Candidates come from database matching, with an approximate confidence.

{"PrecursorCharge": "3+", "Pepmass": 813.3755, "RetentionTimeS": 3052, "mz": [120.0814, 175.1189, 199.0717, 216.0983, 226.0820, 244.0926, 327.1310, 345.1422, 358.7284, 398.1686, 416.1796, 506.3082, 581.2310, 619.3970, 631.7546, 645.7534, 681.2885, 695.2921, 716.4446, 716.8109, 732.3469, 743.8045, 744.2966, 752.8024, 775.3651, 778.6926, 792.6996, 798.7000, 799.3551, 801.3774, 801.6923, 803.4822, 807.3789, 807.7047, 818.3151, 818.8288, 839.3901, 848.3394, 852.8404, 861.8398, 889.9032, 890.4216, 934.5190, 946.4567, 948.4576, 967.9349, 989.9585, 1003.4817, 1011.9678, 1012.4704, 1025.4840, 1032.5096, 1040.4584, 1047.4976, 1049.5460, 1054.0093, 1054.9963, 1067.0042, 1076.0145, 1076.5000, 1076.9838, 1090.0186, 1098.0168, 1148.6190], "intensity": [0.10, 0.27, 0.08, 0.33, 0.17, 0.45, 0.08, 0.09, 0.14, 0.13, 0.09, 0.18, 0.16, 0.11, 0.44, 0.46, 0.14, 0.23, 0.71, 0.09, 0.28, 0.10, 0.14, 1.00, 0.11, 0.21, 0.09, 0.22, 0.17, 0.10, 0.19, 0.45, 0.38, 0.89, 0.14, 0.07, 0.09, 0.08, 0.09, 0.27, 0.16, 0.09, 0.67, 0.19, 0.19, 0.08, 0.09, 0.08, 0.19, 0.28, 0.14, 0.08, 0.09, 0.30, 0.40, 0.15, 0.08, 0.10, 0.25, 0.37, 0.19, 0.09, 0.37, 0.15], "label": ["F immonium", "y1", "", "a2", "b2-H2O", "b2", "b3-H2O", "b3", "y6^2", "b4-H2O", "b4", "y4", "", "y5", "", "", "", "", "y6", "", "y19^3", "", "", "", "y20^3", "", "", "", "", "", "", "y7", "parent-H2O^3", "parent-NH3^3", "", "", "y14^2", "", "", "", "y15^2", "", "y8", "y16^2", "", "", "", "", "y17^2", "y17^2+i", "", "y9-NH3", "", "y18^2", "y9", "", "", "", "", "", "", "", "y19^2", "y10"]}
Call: NETAMLTTFNEVDMSPIFALR plus a calcium ion in place of two protons (+37.947 Da), site not determined
Conf.: 0.90
Runners-up: none in contention
Measured neutral mass: 2437.105 Da

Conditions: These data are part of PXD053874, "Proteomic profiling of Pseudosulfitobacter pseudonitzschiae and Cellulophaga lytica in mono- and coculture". The study's record names Cellulophaga lytica and Pseudosulfitobacter pseudonitzschiae. Sample details: material: cells from agar colonies; medium: RMAR agar (1.2% agar). Enzyme used for proteolysis: trypsin. Tandem mass spectra were obtained on Orbitrap Exploris 480 by means of HCD fragmentation.